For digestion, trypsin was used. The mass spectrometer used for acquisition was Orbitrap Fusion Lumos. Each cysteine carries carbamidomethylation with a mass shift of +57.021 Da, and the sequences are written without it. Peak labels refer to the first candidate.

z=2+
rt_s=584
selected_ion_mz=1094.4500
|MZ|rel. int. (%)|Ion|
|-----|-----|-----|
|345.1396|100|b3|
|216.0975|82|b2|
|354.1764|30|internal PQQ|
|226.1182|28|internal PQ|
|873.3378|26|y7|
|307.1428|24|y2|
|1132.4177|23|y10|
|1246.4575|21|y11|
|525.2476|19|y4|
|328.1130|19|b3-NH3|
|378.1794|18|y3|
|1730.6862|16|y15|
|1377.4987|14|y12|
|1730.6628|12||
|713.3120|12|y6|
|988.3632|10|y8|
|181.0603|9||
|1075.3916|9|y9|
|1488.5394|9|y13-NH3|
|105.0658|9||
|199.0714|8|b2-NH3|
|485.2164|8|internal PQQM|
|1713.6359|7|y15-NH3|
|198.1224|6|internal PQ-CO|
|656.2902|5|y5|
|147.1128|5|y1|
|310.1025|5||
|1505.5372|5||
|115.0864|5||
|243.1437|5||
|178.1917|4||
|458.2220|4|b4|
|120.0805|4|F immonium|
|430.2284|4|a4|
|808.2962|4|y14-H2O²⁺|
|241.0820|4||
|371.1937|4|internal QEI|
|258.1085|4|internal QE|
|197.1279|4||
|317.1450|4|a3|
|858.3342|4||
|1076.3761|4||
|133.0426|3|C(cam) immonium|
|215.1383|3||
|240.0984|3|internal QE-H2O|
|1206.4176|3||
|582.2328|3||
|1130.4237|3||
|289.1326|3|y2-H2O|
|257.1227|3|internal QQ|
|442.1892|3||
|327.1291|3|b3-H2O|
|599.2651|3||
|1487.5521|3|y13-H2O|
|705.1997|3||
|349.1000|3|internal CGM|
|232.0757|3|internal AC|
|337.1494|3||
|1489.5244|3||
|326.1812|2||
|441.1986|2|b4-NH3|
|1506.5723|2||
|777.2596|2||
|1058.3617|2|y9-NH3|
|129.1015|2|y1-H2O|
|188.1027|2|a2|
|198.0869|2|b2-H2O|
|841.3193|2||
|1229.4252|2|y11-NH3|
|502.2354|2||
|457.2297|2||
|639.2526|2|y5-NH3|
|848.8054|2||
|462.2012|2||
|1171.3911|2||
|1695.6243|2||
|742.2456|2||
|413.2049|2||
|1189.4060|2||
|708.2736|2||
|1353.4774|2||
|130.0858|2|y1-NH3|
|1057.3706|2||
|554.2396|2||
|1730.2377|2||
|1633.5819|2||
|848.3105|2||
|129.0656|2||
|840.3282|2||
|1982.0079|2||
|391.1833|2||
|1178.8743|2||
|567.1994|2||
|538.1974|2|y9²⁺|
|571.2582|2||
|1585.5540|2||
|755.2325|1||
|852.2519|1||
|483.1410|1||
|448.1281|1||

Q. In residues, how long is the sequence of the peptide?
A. 19 amino acid residues.

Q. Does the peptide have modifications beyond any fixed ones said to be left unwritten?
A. No, there is none to report.

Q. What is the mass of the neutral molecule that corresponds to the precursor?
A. Taking the proton mass 1.00728 off the m/z and then multiplying by 2 gives 2186.885 Da.

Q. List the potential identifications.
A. SQEIPQQMNGSDCGMFACK
How sure: near certain
Lower-ranked matches: none

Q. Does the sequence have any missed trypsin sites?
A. None were missed.